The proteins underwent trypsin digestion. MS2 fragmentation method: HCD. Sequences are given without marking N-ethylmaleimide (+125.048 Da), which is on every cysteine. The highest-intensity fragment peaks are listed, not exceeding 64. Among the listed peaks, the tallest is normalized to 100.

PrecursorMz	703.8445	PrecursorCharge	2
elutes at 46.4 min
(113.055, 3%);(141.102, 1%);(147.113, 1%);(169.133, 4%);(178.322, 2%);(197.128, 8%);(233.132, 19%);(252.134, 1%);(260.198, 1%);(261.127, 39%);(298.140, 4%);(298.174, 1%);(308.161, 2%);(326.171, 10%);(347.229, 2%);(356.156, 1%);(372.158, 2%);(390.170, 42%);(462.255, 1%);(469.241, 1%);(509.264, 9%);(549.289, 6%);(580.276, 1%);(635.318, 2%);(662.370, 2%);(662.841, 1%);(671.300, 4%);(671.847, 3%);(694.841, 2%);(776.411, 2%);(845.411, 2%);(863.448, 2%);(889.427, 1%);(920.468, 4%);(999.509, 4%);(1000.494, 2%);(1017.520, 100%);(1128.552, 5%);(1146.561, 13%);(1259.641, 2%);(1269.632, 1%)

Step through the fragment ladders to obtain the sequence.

In neutral form, the 2+ precursor at m/z 703.8445 has a mass of 1405.674 Da.

y series (read from the C-terminus; start 19.018, water plus a proton):
y1 147.113: +128.095 = K
y2 260.198: +113.085 = L/I
y3 347.229: +87.031 = S
y4 462.255: +115.026 = D
y5 549.289: +87.034 = S
y6 662.370: +113.081 = L/I
y7 776.411: +114.041 = N
y8 863.448: +87.037 = S
y9 920.468: +57.020 = G
y10 1017.520: +97.052 = P
y11 1146.561: +129.041 = E
y12 1259.641: +113.080 = L/I
End of the y ladder to MH+: 147.04 = M(+15.99)

Start at 1.007 (a proton) and follow the b series from the N-terminus:
b2 261.127: +260.120 = a gap consistent with L/I + M(+15.99), or P + Y
b3 390.170: +129.043 = E

The peptide M(ox)LEPGSNISDSLK is the match, with a theoretical mass of 1405.676 Da. The ladders do not distinguish L from I.

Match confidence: very strong
Peak identities:
ion	m/z
y10	1017.520
b3	390.170
b2	261.127
a2	233.132
y11	1146.561
b3-CH4SO	326.171
y10++	509.264
b2-CH4SO	197.128
y5	549.289
y11-H2O	1128.552
y9	920.468
y10-H2O	999.509
parent-CH4SO++	671.847
y8	863.448
y6	662.370
y3	347.229
b3-H2O	372.158
parent-H2O++	694.841
y7	776.411
y12	1259.641
y10-NH3	1000.494
y1	147.113
internal PGSNI	469.241
y4	462.255
internal PGSN	356.156
y2	260.198